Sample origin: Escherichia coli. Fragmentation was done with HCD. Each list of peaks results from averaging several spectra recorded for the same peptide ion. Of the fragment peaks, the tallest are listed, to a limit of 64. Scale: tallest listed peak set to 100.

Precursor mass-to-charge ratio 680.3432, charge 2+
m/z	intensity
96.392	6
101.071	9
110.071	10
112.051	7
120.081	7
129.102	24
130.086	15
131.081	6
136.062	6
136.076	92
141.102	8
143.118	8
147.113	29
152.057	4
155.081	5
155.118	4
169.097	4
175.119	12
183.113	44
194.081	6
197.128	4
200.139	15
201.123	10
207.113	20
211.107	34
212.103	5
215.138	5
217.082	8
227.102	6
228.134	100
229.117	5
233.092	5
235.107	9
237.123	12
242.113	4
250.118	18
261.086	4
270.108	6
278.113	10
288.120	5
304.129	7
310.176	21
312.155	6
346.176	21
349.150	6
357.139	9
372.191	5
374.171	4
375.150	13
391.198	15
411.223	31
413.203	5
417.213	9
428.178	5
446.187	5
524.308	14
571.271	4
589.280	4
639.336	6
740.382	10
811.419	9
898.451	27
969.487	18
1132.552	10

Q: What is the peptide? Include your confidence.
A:
#1 LNYASATDITYK - 0.99

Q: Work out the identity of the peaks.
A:
- y1, 147.113
- y2, 310.176
- y3, 411.223
- y4, 524.308
- y5, 639.336
- y6, 740.382
- y7, 811.419
- y8, 898.451
- y9, 969.487
- y10, 1132.552
- b2, 228.134
- b3, 391.198
- y1-H2O, 129.102
- y1-NH3, 130.086
- b2-NH3, 211.107
- b3-NH3, 374.171
- a2, 200.139
- int IT-H2O, 197.128
- int DI-CO, 201.123
- int YA-CO, 207.113
- int IT, 215.138
- int TD, 217.082
- int DI, 229.117
- int YA, 235.107
- int NY-CO, 250.118
- int ATD-H2O, 270.108
- int NY, 278.113
- int ATD, 288.120
- int NYA, 349.150
- int SATD, 375.150
- imm. Y, 136.076